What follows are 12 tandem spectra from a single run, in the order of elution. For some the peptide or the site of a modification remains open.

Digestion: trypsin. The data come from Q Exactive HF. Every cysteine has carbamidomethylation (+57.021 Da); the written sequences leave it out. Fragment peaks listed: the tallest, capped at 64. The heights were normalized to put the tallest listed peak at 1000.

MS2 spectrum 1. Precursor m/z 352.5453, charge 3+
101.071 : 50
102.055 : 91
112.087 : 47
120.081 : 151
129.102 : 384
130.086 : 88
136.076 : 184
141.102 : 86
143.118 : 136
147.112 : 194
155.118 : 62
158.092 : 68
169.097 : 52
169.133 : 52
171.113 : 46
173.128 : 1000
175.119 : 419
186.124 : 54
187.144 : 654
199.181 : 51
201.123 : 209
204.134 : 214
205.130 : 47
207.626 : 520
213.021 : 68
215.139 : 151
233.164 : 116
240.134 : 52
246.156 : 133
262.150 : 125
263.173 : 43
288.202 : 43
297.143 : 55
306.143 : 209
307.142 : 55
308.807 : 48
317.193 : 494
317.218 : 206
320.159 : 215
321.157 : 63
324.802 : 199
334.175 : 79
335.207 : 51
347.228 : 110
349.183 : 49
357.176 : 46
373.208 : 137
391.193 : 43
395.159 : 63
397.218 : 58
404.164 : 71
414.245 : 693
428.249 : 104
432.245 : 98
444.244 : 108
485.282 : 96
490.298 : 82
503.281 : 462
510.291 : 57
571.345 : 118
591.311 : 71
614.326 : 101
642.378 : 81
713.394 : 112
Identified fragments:
mz,ion
175.119,y1 +R
246.156,y2 +A
317.193,y3 +A
414.245,y4 +P
207.626,y4++
485.282,y5 +A
614.326,y6 +E
713.394,y7 +V
201.123,b2 +TV
571.345,b5 +K[+14.0157]VE
642.378,b6 +A
158.092,y1-NH3
397.218,y4-NH3
173.128,a2
141.102,internal AP-CO
169.097,internal AP
240.134,internal APA
102.055,immonium E
112.087,immonium R-NH3
Suggested sequence: TVK[+14.0157]VEAPAAR (probable, 85%)

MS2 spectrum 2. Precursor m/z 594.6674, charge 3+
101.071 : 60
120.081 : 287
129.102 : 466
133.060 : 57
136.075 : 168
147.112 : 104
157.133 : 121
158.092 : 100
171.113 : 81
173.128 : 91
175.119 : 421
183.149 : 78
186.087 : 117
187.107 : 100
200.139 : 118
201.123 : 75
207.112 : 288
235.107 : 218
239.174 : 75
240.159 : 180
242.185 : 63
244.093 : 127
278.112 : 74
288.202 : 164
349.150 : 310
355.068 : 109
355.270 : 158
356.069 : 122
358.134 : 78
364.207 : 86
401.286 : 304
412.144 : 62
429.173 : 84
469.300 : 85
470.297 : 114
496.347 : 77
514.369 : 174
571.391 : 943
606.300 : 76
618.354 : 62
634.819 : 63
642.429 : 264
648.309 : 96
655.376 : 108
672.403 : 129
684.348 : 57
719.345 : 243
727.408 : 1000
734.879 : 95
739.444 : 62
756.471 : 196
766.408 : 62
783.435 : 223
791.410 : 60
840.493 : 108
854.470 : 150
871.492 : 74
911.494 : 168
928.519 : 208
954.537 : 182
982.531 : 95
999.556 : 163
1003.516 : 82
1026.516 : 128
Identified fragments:
mz,ion
175.119,y1 +R
288.202,y2 +L
401.286,y3 +L
514.369,y4 +L
571.391,y5 +G
642.429,y6 +A
756.471,y7 +N
871.492,y8 +D
928.519,y9 +G
999.556,y10 +A
242.185,b2 +KL
355.270,b3 +L
470.297,b4 +D
655.376,b6 +QG
783.435,b7 +Q
854.470,b8 +A
911.494,b9 +G
1026.516,b10 +D
606.300,b12++ +NA
634.819,b13++ +G
158.092,y1-NH3
739.444,y7-NH3
982.531,y10-NH3
766.408,b7-NH3
171.113,internal GL
186.087,internal QG
244.093,internal DQ
358.134,internal AGDN
429.173,internal DQGQ
101.071,immonium Q
Suggested sequence: KLLDQGQAGDNAGLLLR (favoured, 75%)

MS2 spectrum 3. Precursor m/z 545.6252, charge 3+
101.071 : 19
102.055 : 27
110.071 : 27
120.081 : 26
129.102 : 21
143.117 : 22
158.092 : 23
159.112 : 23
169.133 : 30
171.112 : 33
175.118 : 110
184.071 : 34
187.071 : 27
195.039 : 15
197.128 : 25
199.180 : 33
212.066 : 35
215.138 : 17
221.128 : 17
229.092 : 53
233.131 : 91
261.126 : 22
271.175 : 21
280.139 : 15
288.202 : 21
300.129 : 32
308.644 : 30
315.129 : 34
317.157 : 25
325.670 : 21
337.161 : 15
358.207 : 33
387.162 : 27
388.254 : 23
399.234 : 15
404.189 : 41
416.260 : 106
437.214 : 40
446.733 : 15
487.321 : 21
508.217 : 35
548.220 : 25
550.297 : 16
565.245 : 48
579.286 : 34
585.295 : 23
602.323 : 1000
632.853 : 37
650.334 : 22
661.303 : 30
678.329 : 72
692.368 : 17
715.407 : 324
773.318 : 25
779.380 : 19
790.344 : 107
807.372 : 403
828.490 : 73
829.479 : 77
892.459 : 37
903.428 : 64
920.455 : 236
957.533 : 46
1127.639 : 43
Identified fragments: no ion series assigned
Suggested sequence: unknown

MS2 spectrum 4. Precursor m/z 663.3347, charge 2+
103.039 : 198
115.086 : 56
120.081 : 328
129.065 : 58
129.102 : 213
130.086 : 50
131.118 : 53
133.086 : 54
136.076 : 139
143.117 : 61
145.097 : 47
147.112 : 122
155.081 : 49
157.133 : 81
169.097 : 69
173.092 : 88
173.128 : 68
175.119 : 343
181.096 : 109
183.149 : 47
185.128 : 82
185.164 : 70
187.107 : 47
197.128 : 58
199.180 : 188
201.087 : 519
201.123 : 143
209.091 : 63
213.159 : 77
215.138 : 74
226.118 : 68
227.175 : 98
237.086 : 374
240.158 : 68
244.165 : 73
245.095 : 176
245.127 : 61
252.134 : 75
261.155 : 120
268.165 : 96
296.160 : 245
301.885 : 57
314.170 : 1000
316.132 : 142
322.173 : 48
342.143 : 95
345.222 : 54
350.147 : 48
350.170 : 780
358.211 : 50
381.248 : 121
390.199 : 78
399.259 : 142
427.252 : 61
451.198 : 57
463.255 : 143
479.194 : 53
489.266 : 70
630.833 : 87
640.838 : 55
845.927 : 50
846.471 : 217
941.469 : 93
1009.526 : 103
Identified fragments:
mz,ion
147.112,y1 +K
261.155,y2 +N
390.199,y3 +E
489.266,y4 +V
846.471,y7 +PFL
1009.526,y8 +Y
245.095,b2 +M[+15.9949]P
316.132,b3 +A
479.194,b4 +Y
129.102,y1-H2O
130.086,y1-NH3
181.096,b2-CH4SO
252.134,b3-CH4SO
451.198,a4
630.833,precursor-CH4SO++
120.081,immonium F
136.076,immonium Y
Suggested sequence: M[+15.9949]PAYPFLVENK at M+1 (probable, 90%); alternatively MP[+15.9949]AYPFLVENK at M+1 (outside chance, 10%)
Positional isomers that this scan does not fully resolve.

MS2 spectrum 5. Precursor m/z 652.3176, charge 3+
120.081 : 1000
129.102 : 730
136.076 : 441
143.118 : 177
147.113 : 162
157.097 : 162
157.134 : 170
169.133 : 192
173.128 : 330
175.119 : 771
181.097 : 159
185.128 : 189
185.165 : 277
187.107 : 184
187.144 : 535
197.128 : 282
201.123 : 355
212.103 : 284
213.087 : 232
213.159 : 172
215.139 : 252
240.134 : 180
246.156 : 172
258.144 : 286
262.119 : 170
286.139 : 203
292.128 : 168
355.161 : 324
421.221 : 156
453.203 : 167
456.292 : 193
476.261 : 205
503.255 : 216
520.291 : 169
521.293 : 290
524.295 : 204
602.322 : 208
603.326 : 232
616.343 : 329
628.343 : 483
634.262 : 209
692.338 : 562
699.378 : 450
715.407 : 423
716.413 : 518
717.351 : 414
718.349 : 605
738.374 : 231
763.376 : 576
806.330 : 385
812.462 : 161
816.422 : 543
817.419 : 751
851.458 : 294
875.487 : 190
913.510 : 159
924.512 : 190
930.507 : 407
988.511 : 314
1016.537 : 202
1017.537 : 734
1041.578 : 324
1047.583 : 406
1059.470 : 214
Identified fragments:
mz,ion
175.119,y1 +R
421.221,y3 +VM[+15.9949]
520.291,y4 +V
692.338,y6 +GD
763.376,y7 +A
806.330,b6
456.292,y4-CH4SO
628.343,y6-CH4SO
699.378,y7-CH4SO
812.462,y8-CH4SO
913.510,y9-CH4SO
1059.470,b9-H2O
136.076,immonium Y
521.293,y4 isotope
Suggested sequence: YEQEQQVATLAGDVVM[+15.9949]R at M+2 (probable, 85%)

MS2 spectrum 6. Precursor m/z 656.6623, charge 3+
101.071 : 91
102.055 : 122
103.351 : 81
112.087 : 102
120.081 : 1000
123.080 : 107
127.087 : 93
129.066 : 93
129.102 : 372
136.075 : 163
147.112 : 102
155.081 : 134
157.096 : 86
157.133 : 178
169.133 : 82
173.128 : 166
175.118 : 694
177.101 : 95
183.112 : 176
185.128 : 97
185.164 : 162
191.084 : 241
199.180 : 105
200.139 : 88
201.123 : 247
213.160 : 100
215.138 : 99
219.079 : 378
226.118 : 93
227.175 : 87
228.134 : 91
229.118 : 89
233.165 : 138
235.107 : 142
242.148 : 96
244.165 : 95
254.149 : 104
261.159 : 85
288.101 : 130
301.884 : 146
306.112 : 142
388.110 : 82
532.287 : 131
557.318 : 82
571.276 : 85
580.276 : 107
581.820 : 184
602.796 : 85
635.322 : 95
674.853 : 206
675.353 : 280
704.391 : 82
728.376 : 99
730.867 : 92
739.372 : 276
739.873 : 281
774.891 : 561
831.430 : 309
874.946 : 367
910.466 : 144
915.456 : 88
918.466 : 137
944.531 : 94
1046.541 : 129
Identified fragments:
mz,ion
175.118,y1 +R
557.318,y4 +RPE
532.287,y8++
581.820,y9++ +V
674.853,y11++ +GE
739.372,y12++ +E
774.891,y13++ +A
831.430,y14++ +L
874.946,y15++ +S
910.466,y16++ +A
219.079,b2 +M[+15.9949]A
306.112,b3 +S
1046.541,y8-NH3
730.867,y12-NH3++
155.081,b2-CH4SO
288.101,b3-H2O
191.084,a2
157.133,internal LA-CO
173.128,internal SL-CO
183.112,internal SL-H2O
185.128,internal LA
201.123,internal SL
229.118,internal EV
102.055,immonium E
112.087,immonium R-NH3
120.081,immonium F
136.075,immonium Y
675.353,y11++ isotope
739.873,y12++ isotope
Suggested sequence: M[+15.9949]ASLAEGEVPVFYRPER at M+1 (secure, 99%)

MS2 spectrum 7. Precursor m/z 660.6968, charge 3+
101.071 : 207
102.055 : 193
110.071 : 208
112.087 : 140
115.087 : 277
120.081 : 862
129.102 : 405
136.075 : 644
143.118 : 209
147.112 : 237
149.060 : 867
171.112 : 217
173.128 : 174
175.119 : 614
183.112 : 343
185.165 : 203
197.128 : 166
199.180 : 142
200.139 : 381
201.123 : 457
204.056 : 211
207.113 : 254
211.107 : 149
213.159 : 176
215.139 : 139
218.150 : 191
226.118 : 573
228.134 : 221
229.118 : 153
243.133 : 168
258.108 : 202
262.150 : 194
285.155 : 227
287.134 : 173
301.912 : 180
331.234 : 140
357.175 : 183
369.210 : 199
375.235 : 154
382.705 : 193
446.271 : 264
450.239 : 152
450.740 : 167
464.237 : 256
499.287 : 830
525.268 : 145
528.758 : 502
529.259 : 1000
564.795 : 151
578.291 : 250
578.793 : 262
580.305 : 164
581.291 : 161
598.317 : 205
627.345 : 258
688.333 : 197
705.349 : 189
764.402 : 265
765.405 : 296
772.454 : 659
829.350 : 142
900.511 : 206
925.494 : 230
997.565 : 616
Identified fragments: no ion series assigned
Suggested sequence: unassigned

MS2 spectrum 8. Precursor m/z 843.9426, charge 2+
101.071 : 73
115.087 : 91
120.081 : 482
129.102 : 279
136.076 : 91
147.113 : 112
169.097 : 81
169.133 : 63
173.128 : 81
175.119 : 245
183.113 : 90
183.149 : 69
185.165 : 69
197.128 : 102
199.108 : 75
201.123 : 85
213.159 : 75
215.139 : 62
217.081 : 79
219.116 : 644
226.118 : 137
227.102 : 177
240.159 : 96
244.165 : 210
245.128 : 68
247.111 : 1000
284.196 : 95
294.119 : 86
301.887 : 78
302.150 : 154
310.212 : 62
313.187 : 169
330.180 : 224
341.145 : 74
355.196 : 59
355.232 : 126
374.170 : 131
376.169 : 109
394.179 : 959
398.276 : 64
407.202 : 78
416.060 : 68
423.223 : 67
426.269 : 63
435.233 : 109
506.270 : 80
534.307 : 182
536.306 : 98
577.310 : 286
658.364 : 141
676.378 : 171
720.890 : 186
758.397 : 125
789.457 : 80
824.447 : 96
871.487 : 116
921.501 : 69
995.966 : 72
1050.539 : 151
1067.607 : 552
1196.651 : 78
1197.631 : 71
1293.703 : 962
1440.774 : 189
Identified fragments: no ion series assigned
Suggested sequence: unidentified

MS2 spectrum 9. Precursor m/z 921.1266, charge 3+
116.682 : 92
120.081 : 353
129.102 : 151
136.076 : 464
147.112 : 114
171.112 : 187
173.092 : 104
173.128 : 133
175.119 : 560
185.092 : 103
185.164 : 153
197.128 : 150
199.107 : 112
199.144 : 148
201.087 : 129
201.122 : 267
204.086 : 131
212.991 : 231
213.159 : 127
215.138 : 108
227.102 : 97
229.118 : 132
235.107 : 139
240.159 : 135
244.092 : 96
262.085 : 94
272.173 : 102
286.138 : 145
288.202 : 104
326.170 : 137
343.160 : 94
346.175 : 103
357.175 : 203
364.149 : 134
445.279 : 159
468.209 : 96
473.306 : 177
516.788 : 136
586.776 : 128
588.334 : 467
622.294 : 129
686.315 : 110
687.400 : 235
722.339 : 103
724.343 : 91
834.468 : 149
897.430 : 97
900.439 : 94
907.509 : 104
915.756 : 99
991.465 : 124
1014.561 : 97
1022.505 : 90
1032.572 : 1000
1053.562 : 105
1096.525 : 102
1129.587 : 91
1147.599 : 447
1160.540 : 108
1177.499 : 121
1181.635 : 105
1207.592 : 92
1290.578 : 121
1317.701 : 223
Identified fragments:
mz,ion
147.112,y1 +K
473.306,y5
588.334,y6 +N[+0.9840]
687.400,y7 +V
834.468,y8 +F
1032.572,y10 +PT
516.788,y10++
1147.599,y11 +D
1317.701,y13 +GL
722.339,b7
129.102,y1-H2O
1014.561,y10-H2O
1129.587,y11-H2O
185.092,b2-H2O
286.138,b3-H2O
991.465,b10-H2O
171.112,internal GL
173.092,internal TA
173.128,internal SI-CO
185.164,internal LV-CO
199.107,internal PT
201.087,internal AE
201.122,internal SI
213.159,internal LV
229.118,internal LD
235.107,internal YA
326.170,internal LDP
343.160,internal N[+0.9840]GGL
346.175,internal PTF
357.175,internal AGLD
364.149,internal YAE
120.081,immonium F
136.076,immonium Y
Suggested sequence: TTTTAM[+15.9949]VSSIYAEAGLDPTFVN[+0.9840]GGLVK at M+1 (favoured, 75%)

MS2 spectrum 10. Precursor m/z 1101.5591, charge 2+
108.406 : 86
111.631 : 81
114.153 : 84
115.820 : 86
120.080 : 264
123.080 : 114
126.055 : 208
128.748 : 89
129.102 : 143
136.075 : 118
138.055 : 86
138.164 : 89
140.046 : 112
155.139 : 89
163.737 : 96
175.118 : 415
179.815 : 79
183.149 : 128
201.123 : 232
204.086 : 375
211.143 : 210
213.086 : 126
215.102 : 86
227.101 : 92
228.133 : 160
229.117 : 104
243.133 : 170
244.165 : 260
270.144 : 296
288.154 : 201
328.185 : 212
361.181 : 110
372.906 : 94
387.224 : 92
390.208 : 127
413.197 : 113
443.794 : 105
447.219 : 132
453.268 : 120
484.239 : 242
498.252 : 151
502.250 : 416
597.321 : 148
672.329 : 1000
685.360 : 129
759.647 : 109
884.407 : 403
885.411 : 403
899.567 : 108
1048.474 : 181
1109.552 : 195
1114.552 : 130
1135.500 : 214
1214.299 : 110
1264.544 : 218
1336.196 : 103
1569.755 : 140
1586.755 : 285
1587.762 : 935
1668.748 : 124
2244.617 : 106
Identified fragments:
mz,ion
447.219,y4
672.329,y6 +PQ
884.407,y8 +PD
1586.755,y14
288.154,b3 +SSI
387.224,b4 +V
502.250,b5 +D
129.102,y1-H2O
270.144,b3-H2O
484.239,b5-H2O
597.321,b6-H2O
328.185,internal IVD
453.268,internal PLLE
136.075,immonium Y
885.411,y8 isotope
1587.762,y14 isotope
Suggested sequence: SSIVDIPLLESYPDPQDQGK at M+1 (probable, 90%)

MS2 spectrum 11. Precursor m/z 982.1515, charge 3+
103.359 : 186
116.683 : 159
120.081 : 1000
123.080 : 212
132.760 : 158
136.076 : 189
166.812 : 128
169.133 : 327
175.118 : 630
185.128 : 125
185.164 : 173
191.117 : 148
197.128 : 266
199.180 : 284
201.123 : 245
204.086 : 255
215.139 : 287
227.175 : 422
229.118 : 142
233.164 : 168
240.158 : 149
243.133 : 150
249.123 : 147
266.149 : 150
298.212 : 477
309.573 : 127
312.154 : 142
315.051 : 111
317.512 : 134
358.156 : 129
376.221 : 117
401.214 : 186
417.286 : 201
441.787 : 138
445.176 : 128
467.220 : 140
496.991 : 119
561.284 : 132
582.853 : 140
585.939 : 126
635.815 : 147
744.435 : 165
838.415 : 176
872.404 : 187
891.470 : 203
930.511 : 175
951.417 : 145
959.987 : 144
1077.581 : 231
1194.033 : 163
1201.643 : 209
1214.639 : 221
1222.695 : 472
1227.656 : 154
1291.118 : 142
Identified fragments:
mz,ion
175.118,y1 +R
744.435,y7
1077.581,y9 +FW
1214.639,y10 +H
227.175,b2 +LL
298.212,b3 +A
199.180,a2
120.081,immonium F
136.076,immonium Y
Suggested sequence: LLAFLDQEM[+15.9949]SDSLSYHFWNSGVVIR at M+1 (probable, 90%)

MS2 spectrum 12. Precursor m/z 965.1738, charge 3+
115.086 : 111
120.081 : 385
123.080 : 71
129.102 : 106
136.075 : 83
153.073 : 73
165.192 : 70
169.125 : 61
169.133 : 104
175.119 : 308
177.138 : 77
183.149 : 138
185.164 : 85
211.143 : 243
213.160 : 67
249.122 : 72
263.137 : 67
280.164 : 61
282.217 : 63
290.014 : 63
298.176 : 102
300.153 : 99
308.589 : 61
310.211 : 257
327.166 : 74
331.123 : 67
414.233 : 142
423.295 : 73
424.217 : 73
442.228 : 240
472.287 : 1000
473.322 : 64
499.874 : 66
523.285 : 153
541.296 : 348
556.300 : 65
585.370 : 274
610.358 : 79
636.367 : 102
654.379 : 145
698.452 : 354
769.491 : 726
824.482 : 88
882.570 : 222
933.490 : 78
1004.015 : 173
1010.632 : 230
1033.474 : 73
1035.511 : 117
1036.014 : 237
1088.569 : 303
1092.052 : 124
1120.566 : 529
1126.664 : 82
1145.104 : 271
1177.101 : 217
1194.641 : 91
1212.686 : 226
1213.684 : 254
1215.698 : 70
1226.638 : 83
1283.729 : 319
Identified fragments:
mz,ion
175.119,y1 +R
472.287,y4 +PVT
585.370,y5 +L
698.452,y6 +L
769.491,y7 +A
882.570,y8 +L
1010.632,y9 +Q
1212.686,y11 +SD
1283.729,y12 +A
933.490,y17++
1035.511,y19++ +GM[+15.9949]
1092.052,y20++ +L
1120.566,y21++ +G
1177.101,y22++ +I
1226.638,y23++ +V
442.228,b5
541.296,b6 +V
654.379,b7 +I
824.482,b9 +GL
1088.569,y21-CH4SO++
1145.104,y22-CH4SO++
1194.641,y23-CH4SO++
424.217,b5-H2O
523.285,b6-H2O
636.367,b7-H2O
414.233,a5
183.149,internal PL-CO
185.164,internal LV-CO
211.143,internal PL
213.160,internal LV
280.164,internal SPL-H2O
298.176,internal SPL
310.211,internal PLV
331.123,internal SDQ
423.295,internal PLVI
120.081,immonium F
1036.014,y19++ isotope
1213.684,y11 isotope
Suggested sequence: SGSPLVIGLGM[+15.9949]GENFIASDQLALLPVTR plus a sodium ion in place of a proton (+21.982 Da), site not determined (probable, 90%)